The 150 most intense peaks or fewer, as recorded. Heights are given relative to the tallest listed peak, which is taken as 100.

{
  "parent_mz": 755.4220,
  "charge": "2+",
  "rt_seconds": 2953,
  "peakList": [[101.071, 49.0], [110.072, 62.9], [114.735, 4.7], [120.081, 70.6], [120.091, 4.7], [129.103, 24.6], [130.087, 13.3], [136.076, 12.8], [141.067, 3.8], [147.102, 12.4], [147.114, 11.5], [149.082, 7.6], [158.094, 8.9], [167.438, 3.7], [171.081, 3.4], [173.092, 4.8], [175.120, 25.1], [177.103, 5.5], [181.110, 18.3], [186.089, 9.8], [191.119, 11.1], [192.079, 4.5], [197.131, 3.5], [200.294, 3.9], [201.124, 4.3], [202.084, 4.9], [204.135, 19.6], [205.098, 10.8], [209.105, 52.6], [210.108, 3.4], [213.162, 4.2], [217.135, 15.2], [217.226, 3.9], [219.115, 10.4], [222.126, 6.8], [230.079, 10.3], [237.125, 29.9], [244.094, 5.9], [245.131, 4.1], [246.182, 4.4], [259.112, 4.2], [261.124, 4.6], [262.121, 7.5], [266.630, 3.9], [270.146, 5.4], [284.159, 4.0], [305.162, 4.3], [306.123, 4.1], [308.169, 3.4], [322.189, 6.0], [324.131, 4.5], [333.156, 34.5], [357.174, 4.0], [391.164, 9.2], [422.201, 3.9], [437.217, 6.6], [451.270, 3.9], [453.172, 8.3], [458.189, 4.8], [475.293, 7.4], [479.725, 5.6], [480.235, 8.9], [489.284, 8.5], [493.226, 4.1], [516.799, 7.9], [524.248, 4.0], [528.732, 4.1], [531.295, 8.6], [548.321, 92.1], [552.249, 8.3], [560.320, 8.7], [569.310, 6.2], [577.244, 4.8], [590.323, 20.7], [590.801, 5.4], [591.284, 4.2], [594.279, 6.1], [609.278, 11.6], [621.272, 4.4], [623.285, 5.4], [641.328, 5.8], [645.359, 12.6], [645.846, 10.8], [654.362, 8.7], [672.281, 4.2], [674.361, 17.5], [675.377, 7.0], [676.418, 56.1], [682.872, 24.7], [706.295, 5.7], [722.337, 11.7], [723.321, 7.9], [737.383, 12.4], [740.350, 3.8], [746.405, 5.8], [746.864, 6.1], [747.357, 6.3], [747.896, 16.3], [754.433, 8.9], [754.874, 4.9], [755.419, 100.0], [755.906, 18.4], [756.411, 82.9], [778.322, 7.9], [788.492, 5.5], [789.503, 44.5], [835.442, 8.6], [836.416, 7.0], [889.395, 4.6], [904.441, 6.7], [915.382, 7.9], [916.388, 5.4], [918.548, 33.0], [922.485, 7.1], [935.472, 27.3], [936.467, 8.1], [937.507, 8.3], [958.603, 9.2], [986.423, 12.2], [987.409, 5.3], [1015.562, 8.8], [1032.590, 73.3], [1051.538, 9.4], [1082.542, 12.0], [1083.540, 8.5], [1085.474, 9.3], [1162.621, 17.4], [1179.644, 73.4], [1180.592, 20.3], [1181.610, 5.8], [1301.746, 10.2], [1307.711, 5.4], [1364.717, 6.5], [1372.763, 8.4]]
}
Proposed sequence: HAN[+0.9840]EVGLLSITQVK, probability 0.90
Modifications: deamidation on N3 | Molecular formula: C66H112N18O22 | Calculated mass: 1508.8199 Da | Matched intensity: 25% | Order not fixed by the main ion series: T11-Q12
What each peak is:
m/z 101.071: imm Q
m/z 110.072: imm H
m/z 129.103: y1-H2O
m/z 130.087: y1-NH3
m/z 147.114: y1
m/z 181.110: a2
m/z 209.105: b2
m/z 210.108: b2 iso1
m/z 246.182: y2
m/z 306.123: b3-H2O
m/z 324.131: b3
m/z 453.172: b4
m/z 475.293: y4
m/z 524.248: a5
m/z 552.249: b5
m/z 609.278: b6
m/z 722.337: b7
m/z 746.405: prec-H2O++
m/z 755.419: prec++
m/z 788.492: y7
m/z 835.442: b8
m/z 904.441: b9-H2O
m/z 922.485: b9
m/z 958.603: y9
m/z 1301.746: y12
m/z 1372.763: y13

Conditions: The sample was sourced from Saccharomyces cerevisiae. Experimental condition: material: mitochondria; genotype: fmp40 deletion; method: Orbitrap Exploris 480, DDA positive mode. Digestion enzyme: trypsin. Fragmentation by HCD.